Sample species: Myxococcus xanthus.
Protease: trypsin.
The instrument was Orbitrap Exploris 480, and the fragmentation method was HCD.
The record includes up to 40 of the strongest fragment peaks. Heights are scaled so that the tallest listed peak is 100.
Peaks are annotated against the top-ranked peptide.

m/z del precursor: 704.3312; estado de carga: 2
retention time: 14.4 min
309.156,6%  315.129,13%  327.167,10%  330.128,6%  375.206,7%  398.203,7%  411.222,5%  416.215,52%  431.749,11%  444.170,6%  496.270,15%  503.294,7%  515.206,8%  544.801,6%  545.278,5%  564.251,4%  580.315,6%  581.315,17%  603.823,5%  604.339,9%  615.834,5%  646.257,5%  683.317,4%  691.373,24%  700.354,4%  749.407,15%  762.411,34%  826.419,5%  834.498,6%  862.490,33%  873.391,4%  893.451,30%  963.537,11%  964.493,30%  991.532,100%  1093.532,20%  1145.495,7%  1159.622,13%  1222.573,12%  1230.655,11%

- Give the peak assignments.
  315.129 b3, 330.128 AEE internal, 444.170 b4, 503.294 y5, 515.206 b5, 604.339 y6, 691.373 y7, 762.411 y8, 893.451 y9, 964.493 y10, 1093.532 y11, 1222.573 y12

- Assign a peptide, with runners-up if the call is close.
  NAEEAMASTGGTLR (99%)

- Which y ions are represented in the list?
  y5, y6, y7, y8, y9, y10, y11 and y12.